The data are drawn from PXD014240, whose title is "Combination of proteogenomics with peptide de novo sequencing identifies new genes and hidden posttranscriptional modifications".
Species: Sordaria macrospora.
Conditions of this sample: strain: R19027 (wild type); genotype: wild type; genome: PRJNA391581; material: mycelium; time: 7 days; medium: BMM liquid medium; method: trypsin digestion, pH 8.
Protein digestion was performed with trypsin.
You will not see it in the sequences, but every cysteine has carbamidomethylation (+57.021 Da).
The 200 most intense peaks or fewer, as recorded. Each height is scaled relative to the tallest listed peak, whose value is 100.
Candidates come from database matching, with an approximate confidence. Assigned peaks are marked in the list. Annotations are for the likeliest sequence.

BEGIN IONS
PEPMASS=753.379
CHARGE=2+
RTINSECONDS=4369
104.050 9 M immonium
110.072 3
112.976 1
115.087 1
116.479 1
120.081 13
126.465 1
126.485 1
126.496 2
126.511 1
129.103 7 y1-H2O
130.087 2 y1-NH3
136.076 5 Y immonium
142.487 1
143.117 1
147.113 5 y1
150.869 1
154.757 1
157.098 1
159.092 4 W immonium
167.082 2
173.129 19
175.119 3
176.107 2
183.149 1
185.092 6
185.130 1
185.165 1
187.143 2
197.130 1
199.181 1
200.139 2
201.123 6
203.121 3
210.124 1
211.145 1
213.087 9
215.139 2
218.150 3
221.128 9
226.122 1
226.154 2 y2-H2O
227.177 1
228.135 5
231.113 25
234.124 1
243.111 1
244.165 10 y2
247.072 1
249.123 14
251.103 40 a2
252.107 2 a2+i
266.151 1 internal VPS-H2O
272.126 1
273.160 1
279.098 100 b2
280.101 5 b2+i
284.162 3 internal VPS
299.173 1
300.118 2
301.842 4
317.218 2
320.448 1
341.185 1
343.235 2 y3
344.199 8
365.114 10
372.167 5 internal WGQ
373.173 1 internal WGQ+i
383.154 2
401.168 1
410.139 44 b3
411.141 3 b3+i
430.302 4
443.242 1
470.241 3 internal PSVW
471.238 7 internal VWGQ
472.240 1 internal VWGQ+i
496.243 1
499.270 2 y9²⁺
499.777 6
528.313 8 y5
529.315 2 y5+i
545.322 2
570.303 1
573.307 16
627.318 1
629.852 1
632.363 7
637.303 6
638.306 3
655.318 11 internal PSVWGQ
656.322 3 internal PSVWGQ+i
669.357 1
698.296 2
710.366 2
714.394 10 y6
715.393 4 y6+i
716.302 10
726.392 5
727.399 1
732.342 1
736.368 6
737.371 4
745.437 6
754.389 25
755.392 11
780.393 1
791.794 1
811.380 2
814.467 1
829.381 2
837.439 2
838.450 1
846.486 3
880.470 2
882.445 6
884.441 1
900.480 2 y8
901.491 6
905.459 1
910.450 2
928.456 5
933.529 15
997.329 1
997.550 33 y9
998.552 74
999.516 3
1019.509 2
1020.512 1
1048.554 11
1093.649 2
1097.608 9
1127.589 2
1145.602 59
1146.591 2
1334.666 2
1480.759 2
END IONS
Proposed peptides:
#1 DYMVPSVWGQVPK, 99%
Intensity explained: 39%; Cleavages seen: 9 of 12; Measured neutral mass: 1504.743 Da; Order not fixed by the main ion series: D1-Y2, S6-V7, G9-Q10
Probably co-isolated: FTIPDSTLSDIVAK, charge 2, m/z 753.91; its peaks: y2 218.150, b2 249.123, y3 317.218, y4 430.302, y6 632.363, y9 933.529, y10 1048.554, y11 1145.602